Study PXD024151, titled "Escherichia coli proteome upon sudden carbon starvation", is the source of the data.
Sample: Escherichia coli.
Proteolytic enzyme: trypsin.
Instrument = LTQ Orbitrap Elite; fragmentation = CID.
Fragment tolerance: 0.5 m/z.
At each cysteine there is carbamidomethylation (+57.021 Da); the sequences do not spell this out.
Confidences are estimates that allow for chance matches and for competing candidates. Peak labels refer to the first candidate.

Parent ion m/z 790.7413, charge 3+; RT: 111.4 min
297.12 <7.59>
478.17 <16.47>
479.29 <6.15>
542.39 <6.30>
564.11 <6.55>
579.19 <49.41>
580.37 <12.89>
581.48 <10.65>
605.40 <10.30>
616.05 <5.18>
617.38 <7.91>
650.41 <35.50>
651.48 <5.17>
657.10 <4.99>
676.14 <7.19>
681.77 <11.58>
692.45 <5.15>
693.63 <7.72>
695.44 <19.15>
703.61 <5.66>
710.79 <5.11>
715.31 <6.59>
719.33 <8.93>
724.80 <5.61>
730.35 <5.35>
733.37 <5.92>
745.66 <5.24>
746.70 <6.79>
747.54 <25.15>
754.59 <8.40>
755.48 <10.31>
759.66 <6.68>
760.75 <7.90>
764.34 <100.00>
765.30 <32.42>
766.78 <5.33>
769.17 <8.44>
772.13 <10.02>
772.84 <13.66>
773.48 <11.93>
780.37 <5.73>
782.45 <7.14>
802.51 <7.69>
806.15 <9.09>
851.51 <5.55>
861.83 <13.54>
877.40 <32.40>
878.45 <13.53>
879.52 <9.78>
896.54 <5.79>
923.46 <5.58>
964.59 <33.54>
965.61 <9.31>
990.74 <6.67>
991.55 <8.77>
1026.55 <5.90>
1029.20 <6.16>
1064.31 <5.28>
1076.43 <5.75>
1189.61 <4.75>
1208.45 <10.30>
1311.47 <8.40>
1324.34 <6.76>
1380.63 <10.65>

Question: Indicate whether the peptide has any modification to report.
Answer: No reportable modification.

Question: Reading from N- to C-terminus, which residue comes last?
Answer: It is arginine (R).

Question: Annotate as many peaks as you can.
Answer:
478.17 → y4
579.19 → y5
650.41 → y6
877.40 → y8
964.59 → y9
1208.45 → y11
1380.63 → y13
297.12 → b3
896.54 → b18 2+
1076.43 → y10-NH3
681.77 → y13-H2O 2+
851.51 → y16-H2O 2+
747.54 → y14 2+ or b15 2+
764.34 → y7 or b8
479.29 → y4 iso1
580.37 → y5 iso1
651.48 → y6 iso1
878.45 → y8 iso1
965.61 → y9 iso1

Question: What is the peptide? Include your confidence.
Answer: {"APKPGAELLLGDDESINATMTAR": "high, 99%"}

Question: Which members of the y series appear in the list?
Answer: y4, y5, y6, y8, y9, y11 and y13.